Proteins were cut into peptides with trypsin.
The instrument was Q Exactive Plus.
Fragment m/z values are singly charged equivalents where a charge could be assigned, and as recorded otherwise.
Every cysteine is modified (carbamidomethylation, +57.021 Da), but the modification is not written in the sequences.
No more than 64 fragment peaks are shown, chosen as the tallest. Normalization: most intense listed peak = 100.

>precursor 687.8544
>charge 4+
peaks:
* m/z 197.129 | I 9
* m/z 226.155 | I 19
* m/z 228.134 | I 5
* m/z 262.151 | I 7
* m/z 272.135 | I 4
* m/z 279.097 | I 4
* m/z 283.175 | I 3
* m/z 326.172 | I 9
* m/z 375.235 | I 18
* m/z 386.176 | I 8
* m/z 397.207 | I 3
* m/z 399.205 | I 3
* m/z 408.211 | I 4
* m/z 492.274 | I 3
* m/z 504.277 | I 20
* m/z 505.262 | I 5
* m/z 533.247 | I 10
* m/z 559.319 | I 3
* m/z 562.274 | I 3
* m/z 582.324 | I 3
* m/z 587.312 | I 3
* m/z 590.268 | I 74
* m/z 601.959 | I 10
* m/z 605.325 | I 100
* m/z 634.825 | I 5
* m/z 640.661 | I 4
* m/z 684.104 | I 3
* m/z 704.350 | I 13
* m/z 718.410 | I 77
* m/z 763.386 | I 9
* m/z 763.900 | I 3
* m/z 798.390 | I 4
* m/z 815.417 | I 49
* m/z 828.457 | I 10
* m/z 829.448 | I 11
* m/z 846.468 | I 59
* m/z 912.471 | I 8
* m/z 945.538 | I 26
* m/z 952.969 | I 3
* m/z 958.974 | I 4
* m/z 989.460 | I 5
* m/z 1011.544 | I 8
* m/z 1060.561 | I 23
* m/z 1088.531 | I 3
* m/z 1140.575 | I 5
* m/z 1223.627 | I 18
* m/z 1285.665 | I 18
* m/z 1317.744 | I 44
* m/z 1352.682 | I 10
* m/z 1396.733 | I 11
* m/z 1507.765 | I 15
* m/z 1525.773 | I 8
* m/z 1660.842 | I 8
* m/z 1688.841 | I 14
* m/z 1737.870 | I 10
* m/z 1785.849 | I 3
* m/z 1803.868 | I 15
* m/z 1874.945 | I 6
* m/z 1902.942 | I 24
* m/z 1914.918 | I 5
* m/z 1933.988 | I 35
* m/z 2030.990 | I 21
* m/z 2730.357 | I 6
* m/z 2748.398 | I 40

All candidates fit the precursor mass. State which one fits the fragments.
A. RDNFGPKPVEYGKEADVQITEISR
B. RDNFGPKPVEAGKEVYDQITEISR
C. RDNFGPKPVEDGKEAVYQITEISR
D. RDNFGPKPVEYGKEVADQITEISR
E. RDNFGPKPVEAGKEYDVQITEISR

E: RDNFGPKPVEAGKEYDVQITEISR. Ion types: b and y; matched: 24 for A, 25 for B, 20 for C, 19 for D and 30 for E.

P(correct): 99%
Peak labels:
- 197.129: internal PV
- 226.155: internal PK
- 228.134: internal VQ
- 262.151: y2
- 272.135: b2
- 279.097: internal YD
- 283.175: internal GPK
- 326.172: internal PVE
- 375.235: y3
- 386.176: b3
- 397.207: internal PVEA
- 399.205: b7-H2O^2
- 408.211: b7^2
- 504.277: y4
- 533.247: b4
- 562.274: b10-NH3^2
- 582.324: internal PVEAGK
- 587.312: y5-H2O
- 590.268: b5
- 601.959: b16^3
- 605.325: y5
- 634.825: b12^2
- 718.410: y6
- 763.386: b14^2
- 798.390: b7-NH3
- 815.417: b7
- 828.457: y7-H2O
- 829.448: y7-NH3
- 846.468: y7
- 912.471: b8
- 945.538: y8
- 958.974: y17-NH3^2
- 1011.544: b9
- 1060.561: y9
- 1140.575: b10
- 1223.627: y10
- 1352.682: y11
- 1396.733: b13
- 1507.765: b14-H2O
- 1525.773: b14
- 1660.842: a15
- 1688.841: b15
- 1737.870: y15
- 1785.849: b16-H2O
- 1803.868: b16
- 1874.945: a17
- 1902.942: b17
- 1933.988: y17
- 2030.990: b18
- 2748.398: p